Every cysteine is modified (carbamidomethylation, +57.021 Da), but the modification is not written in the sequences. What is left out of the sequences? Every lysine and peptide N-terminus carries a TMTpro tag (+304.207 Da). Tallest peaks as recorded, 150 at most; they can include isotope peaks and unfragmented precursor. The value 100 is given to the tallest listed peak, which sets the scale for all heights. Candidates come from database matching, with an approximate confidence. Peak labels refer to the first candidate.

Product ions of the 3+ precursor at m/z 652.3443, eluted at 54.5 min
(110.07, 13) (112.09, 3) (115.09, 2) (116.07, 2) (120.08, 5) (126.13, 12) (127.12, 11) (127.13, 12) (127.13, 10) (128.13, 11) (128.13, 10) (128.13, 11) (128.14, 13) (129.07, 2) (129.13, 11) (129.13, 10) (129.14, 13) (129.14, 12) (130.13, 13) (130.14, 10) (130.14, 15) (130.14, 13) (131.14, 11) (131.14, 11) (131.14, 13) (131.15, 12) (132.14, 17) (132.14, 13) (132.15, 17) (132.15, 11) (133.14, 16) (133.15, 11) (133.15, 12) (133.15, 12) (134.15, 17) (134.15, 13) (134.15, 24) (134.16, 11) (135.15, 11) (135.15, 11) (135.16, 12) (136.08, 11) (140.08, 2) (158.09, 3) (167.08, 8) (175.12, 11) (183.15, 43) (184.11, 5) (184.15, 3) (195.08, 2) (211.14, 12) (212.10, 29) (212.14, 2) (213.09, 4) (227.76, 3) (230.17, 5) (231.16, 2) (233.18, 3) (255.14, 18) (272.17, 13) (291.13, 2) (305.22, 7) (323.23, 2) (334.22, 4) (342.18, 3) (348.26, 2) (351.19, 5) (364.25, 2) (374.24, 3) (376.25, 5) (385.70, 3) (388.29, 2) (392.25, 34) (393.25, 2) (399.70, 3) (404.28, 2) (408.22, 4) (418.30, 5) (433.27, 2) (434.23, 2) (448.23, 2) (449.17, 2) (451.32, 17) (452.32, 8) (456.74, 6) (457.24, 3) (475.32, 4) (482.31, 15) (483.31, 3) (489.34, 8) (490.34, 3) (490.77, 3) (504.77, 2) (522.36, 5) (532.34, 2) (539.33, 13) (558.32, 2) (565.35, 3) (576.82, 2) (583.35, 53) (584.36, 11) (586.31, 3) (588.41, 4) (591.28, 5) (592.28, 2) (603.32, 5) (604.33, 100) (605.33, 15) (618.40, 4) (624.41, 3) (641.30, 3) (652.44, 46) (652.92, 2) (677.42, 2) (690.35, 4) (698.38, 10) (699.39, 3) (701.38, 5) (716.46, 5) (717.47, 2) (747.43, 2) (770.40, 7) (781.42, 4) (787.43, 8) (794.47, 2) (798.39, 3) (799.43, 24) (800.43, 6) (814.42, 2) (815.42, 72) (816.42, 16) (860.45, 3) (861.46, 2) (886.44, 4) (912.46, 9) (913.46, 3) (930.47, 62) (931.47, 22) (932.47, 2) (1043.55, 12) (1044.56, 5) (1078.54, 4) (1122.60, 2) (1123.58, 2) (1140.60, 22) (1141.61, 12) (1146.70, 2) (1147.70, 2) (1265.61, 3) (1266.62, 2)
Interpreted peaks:
y1 +R: 175.12
y2 +P: 272.17
y4 +PI: 482.31
y5 +T: 583.35
y6 +D: 698.38
y7 +T: 799.43
y8 +M: 930.47
y9 +I: 1043.55
y10 +P: 1140.60
b1 +S: 392.25
b3 +PD: 604.33
b4 +P: 701.38
b5 +N: 815.42
y1-NH3: 158.09
y2-NH3: 255.14
y5-H2O: 565.35
y7-H2O: 781.42
y10-H2O: 1122.60
y10-NH3: 1123.58
b3-H2O: 586.31
b5-NH3: 798.39
a1: 364.25
a5: 787.43
int. PI-CO: 183.15
int. PN-CO: 184.11
int. PI: 211.14
int. PN: 212.10
int. PD: 213.09
int. PIM: 342.18
int. MTDT: 449.17
imm. R-NH3: 112.09
tag ion: 305.22
tag reporter: 126.13
tag reporter: 127.12
tag reporter: 127.13
tag reporter: 127.13
tag reporter: 128.13
tag reporter: 128.13
tag reporter: 128.13
tag reporter: 128.14
tag reporter: 129.13
tag reporter: 129.13
tag reporter: 129.14
tag reporter: 129.14
tag reporter: 130.13
tag reporter: 130.14
tag reporter: 130.14
tag reporter: 130.14
tag reporter: 131.14
tag reporter: 131.14
tag reporter: 131.14
tag reporter: 131.15
tag reporter: 132.14
tag reporter: 132.14
tag reporter: 132.15
tag reporter: 132.15
tag reporter: 133.14
tag reporter: 133.15
tag reporter: 133.15
tag reporter: 133.15
tag reporter: 134.15
tag reporter: 134.15
tag reporter: 134.15
tag reporter: 134.16
tag reporter: 135.15
tag reporter: 135.15
tag reporter: 135.16
int. PI-CO M+1: 184.15
b1 M+1: 393.25
y4 M+1: 483.31
y5 M+1: 584.36
b3 M+1: 605.33
y6 M+1: 699.39
y7 M+1: 800.43
b5 M+1: 816.42
y8 M+1: 931.47
y8 M+2: 932.47
y9 M+1: 1044.56
y10 M+1: 1141.61
Candidates:
* SPDPNPIMTDTPIPR: 0.99
Formula: C79[13C]7H140N20[15N]2O27S
Calculated mass: 1954.0155 Da
Backbone bonds with an ion: 12 of 14
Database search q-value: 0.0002
Protein match: Neogenin (NEO1, Q92859)
Protein positions: 1178-1192
Species: Homo sapiens
Observed mass: 1954.011 Da
Order not shown by the fragments: P2-D3, P12-I13
Likely co-fragmented peptide: LGLQYSQGLVSGSNAR (3+, m/z 652.03): b2 475.32, b3 588.41, y6 591.28, y7 690.35, b4 716.46, y9 860.45

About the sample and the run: This sample is of Homo sapiens origin. Experimental condition: material: cells. The enzyme used for digestion was trypsin. Frag. method: HCD.